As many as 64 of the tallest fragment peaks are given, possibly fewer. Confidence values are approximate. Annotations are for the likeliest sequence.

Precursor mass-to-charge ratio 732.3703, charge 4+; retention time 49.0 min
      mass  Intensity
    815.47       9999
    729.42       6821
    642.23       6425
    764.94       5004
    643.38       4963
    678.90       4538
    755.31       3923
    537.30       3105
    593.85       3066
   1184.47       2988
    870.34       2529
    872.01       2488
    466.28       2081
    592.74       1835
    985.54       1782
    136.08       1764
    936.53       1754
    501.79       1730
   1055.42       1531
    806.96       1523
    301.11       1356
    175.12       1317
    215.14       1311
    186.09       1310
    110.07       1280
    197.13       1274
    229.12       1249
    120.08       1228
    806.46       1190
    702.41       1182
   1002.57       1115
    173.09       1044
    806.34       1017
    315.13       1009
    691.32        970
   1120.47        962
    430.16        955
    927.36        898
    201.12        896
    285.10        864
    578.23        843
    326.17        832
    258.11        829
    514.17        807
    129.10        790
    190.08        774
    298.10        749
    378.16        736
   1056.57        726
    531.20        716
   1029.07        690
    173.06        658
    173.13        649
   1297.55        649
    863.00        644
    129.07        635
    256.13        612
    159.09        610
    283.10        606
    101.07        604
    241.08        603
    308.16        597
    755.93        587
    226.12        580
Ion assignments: 175.12 y(1) | 466.28 y(4) | 1002.57 y(8) | 501.79 y(8) 2+ | 537.30 y(9) 2+ | 593.85 y(10) 2+ | 643.38 y(11) 2+ | 678.90 y(12) 2+ | 729.42 y(13) 2+ | 764.94 y(14) 2+ | 815.47 y(15) 2+ | 872.01 y(16) 2+ | 936.53 y(17) 2+ | 1029.07 y(19) 2+ | 285.10 b(2) | 514.17 b(5) | 642.23 b(6) | 755.31 b(7) | 378.16 b(7) 2+ | 870.34 b(8) | 927.36 b(9) | 1055.42 b(10) | 1184.47 b(11) | 592.74 b(11) 2+ | 1297.55 b(12) | 702.41 y(6)-NH3 | 985.54 y(8)-NH3 | 1056.57 y(9)-NH3 | 755.93 y(14)-H2O 2+ | 806.46 y(15)-H2O 2+ | 863.00 y(16)-H2O 2+ | 578.23 b(6)-CH4SO | 691.32 b(7)-CH4SO | 806.34 b(8)-CH4SO | 1120.47 b(11)-CH4SO | 173.06 DG internal | 173.09 TA internal | 186.09 GQ internal | 197.13 IT-H2O internal | 201.12 ID-CO internal | 215.14 IT internal | 229.12 ID internal | 258.11 QE internal | 301.11 DGQ internal | 315.13 GQE internal | 430.16 DGQE internal | 101.07 Q immonium | 110.07 H immonium | 159.09 W immonium | 806.96 y(15)-H2O 2+ 13C
Best match: HM(ox)DGGQIDGQEITATAVLAPWPRPPPR (prob. 0.99)
Modified residues: oxidation on M2
Precursor error: -1.2 ppm
Explained intensity: 90%
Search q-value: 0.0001
From protein: RNA-binding protein with serine-rich domain 1 (RNPS1, Q15287)
Location: 222-248
Taxon: Homo sapiens
Observed mass: 2925.452 Da
Residues whose order the peaks leave open: H1-M2, D3-G5, P20-R23

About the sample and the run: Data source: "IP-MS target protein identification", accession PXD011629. Sample details: material: SDS-PAGE gel band of immunoprecipitate; treatment: immunoprecipitation with monoclonal antibody; extract: antibody pull-down, in-gel digest. The proteins had been digested by trypsin. Fragmentation was carried out by HCD.